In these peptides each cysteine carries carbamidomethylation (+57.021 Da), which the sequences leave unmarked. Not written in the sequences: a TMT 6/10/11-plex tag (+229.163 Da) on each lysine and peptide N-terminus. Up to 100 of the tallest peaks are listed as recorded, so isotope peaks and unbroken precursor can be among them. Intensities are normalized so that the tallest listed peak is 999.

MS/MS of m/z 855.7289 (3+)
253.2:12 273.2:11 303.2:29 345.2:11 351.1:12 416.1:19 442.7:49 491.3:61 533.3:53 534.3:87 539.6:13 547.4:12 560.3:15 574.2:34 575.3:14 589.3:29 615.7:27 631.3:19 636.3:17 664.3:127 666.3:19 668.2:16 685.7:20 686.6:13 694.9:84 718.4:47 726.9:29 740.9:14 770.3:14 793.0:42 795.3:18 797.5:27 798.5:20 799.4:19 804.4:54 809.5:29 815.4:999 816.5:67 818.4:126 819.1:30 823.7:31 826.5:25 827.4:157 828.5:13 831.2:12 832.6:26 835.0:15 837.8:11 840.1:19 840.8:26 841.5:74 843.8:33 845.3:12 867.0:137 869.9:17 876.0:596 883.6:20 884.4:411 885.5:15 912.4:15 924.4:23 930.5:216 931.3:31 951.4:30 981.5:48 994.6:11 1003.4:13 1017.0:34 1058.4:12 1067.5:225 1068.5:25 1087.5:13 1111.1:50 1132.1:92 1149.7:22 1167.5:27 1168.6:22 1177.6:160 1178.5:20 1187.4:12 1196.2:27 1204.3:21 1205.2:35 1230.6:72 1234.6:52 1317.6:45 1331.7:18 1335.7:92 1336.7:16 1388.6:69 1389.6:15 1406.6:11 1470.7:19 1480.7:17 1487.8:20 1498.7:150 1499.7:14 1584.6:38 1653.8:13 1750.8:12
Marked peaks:
303.2 → y3
718.4 → y7
815.4 → y8
930.5 → y9
1067.5 → y10
534.3 → y10^2+
1230.6 → y11
615.7 → y11^2+
1331.7 → y12
1388.6 → y13
694.9 → y13^2+
1487.8 → y14
1584.6 → y15
793.0 → y15^2+
841.5 → y16^2+
951.4 → y18^2+
1017.0 → y19^2+
1111.1 → y21^2+
533.3 → b3
664.3 → b4
827.4 → b5
884.4 → b6
981.5 → b7
1177.6 → b9
1234.6 → b10
1335.7 → b11
1498.7 → b12
818.4 → b13^2+
1750.8 → b14
876.0 → b14^2+
924.4 → b15^2+
1132.1 → b19^2+
1167.5 → b20^2+
1196.2 → b21^2+
797.5 → y8-H2O
832.6 → y16-H2O^2+
1317.6 → b11-H2O
867.0 → b14-H2O^2+
816.5 → y8 isotope
828.5 → b5 isotope
885.5 → b6 isotope
931.3 → y9 isotope
1068.5 → y10 isotope
1178.5 → b9 isotope
1336.7 → b11 isotope
1389.6 → y13 isotope
1499.7 → b12 isotope
Match: DGMMYGPPVGTYHDPSAQEAGR (99%)
Modifications: only the fixed ones | Calculated mass: 2564.1627 Da | Share of listed intensity explained: 82% | Bond coverage: 17 of 21 | From protein: Transcription factor 20 (TCF20, Q9UGU0) | Position in protein: 1141-1162 | Species: Homo sapiens | Order not shown by the fragments: G2-M3, S16-E19

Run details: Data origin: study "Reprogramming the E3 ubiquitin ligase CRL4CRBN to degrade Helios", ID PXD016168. Taxon: Homo sapiens. Sample conditions: run type: fraction series; strain: Jurkat; material: cells; health: T-cell acute lymphoblastic leukemia cell line; time: 4 hours; tmt channels: vehicle (DMSO) x3, ALV1 1 µM, ALV2 1 µM; fraction: 7. Proteolysis: trypsin. Mass spectrometer Orbitrap Fusion Lumos, fragmentation CID. Expect fragment mass errors of up to 0.5 m/z.